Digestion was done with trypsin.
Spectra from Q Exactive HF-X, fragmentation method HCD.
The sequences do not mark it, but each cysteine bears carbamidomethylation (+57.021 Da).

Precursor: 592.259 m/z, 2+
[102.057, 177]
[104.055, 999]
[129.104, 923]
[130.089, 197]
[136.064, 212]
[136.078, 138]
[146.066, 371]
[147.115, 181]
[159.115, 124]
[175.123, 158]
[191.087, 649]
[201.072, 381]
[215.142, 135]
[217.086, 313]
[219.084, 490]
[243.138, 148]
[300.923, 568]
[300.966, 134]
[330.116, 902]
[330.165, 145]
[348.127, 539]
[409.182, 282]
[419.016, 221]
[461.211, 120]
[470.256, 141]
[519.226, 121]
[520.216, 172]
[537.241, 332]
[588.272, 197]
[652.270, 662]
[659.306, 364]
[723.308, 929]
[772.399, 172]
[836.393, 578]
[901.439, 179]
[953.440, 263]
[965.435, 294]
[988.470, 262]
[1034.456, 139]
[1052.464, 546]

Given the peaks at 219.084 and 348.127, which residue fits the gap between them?
Gap of 129.043 observed, consistent with residue mass 129.043 for glutamate (E).

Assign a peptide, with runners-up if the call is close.
MSELADQM(+15.99)DK
How sure: 0.99
Other possibilities: nothing close

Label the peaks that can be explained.
147.115: y1; 409.182: y3; 537.241: y4; 652.270: y5; 723.308: y6; 836.393: y7; 965.435: y8; 1052.464: y9; 219.084: b2; 348.127: b3; 461.211: b4; 129.104: y1-H2O; 130.089: y1-NH3; 519.226: y4-H2O; 520.216: y4-NH3; 588.272: y5-CH4SO; 659.306: y6-CH4SO; 772.399: y7-CH4SO; 901.439: y8-CH4SO; 988.470: y9-CH4SO; 1034.456: y9-H2O; 201.072: b2-H2O; 330.116: b3-H2O; 191.087: a2; 215.142: int(EL-CO); 217.086: int(SE); 243.138: int(EL); 102.057: imm(E); 104.055: imm(M)

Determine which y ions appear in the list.
y1, y3, y4, y5, y6, y7, y8 and y9.

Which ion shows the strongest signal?
The peak at m/z 104.055 is imm(M): the immonium ion of methionine.